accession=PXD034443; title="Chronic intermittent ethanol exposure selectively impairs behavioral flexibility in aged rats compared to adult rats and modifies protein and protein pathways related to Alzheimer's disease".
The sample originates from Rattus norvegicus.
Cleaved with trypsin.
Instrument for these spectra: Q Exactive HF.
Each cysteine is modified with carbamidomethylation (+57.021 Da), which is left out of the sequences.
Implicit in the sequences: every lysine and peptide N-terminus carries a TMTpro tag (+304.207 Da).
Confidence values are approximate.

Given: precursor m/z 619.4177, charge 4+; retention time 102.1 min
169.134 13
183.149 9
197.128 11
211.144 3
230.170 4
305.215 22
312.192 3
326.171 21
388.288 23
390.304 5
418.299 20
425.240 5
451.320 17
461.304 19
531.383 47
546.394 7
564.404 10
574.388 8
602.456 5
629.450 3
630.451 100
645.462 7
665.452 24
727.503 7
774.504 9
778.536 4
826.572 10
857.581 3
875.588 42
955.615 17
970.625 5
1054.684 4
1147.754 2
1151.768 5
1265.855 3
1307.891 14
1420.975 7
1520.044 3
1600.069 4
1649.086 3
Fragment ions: 451.320: y1+ +K; 564.404: y2+ +L; 665.452: y3+ +T; 778.536: y4+ +I; 875.588: y5+ +P; 1307.891: y6+ +K; 1420.975: y7+ +I; 1520.044: y8+ +V; 1649.086: y9+ +E; 418.299: b1+ +I; 531.383: b2+ +L; 630.451: b3+ +V; 727.503: b4+ +P; 826.572: b5+ +V; 955.615: b6+ +E; 1054.684: b7+ +V; 1600.069: b9+ +IK; 546.394: y2-H2O+; 857.581: y5-H2O+; 390.304: a1+; 602.456: a3+; 169.134: internal VP-CO; 183.149: internal PI-CO; 197.128: internal VP; 211.144: internal PI; 312.192: internal PIT; 326.171: internal PVE; 425.240: internal VPVE; 645.462: internal VIK; 774.504: internal EVIK; 970.625: internal PVEVIK; 305.215: intact tag
Matches:
1) ILVPVEVIKPITLK | 0.99
PTMs: only the fixed ones
Chemical formula: C100[13C]21H211N19[15N]6O27
Calculated monoisotopic mass: 2473.6433 Da
Error: -0.6 ppm
Explained intensity: 87%
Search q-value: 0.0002